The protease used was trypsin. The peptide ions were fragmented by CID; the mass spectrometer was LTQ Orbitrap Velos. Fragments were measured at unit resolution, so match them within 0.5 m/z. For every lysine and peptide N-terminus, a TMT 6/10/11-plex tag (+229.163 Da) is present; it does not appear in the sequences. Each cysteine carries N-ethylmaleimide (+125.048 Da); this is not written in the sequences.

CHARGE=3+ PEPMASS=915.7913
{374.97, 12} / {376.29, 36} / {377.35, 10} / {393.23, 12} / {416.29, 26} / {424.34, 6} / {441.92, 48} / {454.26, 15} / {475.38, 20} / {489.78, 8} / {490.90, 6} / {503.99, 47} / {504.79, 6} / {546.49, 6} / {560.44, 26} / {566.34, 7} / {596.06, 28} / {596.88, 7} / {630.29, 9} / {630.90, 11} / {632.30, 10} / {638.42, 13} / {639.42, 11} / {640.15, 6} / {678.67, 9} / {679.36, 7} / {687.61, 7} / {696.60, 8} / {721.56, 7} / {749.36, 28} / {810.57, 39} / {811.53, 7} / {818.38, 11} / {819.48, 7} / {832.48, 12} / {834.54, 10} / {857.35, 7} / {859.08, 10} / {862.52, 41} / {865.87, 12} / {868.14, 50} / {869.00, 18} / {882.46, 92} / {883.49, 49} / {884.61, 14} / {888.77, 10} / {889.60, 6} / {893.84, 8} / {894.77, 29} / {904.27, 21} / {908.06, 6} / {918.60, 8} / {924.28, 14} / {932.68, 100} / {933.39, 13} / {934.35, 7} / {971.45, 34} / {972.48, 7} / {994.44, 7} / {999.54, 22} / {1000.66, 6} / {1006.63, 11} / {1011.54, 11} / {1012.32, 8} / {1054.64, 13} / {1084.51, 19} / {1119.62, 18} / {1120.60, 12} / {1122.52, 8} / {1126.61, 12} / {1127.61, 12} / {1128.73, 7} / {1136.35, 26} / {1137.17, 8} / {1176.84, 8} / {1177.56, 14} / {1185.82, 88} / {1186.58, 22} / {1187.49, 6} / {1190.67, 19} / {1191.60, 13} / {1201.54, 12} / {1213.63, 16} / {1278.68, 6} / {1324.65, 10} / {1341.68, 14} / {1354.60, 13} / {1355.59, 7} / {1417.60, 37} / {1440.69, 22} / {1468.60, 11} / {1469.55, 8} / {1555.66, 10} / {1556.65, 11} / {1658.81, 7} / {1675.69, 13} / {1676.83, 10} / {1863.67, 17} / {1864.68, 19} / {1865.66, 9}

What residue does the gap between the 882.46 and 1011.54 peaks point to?
The step is 129.08; glutamate (E) has residue mass 129.04 and matches it.

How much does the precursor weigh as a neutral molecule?
Multiplying (m/z − 1.00728) by 3 gives a neutral mass of 2744.352 Da.

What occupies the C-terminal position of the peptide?
K, that is, lysine.

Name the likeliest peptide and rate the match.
{"QAHLCVLASNCDEPM[Oxidation]YVK": "99%"}

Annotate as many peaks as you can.
- 376.29: y1
- 377.35: y1 13C
- 393.23: y4(2+)
- 441.92: y5(2+)
- 454.26: b5(2+)
- 475.38: y2
- 503.99: b6(2+)
- 560.44: b7(2+)
- 566.34: b3
- 596.06: b8(2+)
- 638.42: y3
- 679.36: b4
- 687.61: b10-18(2+)
- 696.60: b10(2+)
- 810.57: b11(2+)
- 859.08: b12-18(2+)
- 868.14: b12(2+)
- 882.46: y5
- 883.49: y5 13C
- 932.68: b13(2+)
- 994.44: y6-17
- 1006.63: b6
- 1011.54: y6
- 1054.64: b15(2+)
- 1119.62: b7
- 1120.60: b7 13C
- 1126.61: y7
- 1136.35: b16(2+)
- 1185.82: b17(2+)
- 1190.67: b8
- 1191.60: b8 13C
- 1354.60: y8
- 1355.59: y8 13C
- 1468.60: y9
- 1469.55: y9 13C
- 1555.66: y10
- 1556.65: y10 13C
- 1863.67: b13
- 1864.68: b13 13C

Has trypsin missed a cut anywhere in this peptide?
It has none.